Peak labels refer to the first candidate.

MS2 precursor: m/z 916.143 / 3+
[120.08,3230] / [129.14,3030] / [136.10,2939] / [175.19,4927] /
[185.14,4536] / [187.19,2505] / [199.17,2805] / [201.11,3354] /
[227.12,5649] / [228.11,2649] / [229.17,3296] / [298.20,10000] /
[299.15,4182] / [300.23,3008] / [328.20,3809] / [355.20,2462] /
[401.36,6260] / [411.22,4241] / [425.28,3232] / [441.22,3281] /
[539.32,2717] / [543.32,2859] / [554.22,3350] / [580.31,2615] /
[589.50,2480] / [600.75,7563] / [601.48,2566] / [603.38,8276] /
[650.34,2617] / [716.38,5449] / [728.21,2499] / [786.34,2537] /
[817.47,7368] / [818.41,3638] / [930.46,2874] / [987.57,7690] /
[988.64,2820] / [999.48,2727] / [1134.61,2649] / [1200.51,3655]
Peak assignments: 175.19 is y1; 201.11 is a2; 229.17 is b2; 401.36 is y3; 441.22 is b4-H2O; 543.32 is b10 2+; 600.75 is b11 2+; 603.38 is y5; 650.34 is b12 2+; 716.38 is y6; 817.47 is y7; 818.41 is y7 13C; 930.46 is y8; 987.57 is y9; 988.64 is y9 13C; 1134.61 is y10; 1200.51 is b11
What it could be:
* IDETLKDQAADVLAEM(+15.99)GLTISDLIR (prob. 99%)
Share of listed intensity explained: 50%
Bonds covered: 12 of 24
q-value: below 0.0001
Measured neutral mass: 2745.407 Da

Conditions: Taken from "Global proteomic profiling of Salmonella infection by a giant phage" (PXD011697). The sample: organism: Salmonella enterica serovar Typhimurium; material: cells; medium: M9CA medium with glucose. Peptides were generated by digestion with trypsin. Note that the instrument was Orbitrap Fusion Lumos. Fragments were measured at unit resolution, so match them within 0.5 m/z.